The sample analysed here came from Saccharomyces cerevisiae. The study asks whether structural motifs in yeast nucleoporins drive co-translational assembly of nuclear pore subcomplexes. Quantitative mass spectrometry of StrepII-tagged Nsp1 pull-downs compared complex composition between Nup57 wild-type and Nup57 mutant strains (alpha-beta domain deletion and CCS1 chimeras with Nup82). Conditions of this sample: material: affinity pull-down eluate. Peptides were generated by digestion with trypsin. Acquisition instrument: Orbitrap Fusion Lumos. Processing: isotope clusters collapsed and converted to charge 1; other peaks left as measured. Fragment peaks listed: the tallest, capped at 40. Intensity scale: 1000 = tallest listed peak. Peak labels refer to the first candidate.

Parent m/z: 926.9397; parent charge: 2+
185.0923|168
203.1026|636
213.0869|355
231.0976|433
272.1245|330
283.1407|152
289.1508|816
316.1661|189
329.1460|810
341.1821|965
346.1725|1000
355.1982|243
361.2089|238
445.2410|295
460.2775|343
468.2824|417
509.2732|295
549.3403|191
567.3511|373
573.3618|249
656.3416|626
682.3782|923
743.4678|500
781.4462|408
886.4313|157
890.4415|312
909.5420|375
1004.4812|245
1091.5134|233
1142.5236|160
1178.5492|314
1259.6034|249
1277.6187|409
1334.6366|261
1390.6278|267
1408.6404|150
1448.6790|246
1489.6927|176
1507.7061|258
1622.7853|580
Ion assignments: -
Candidate: not identified
Precursor neutral mass: 1851.865 Da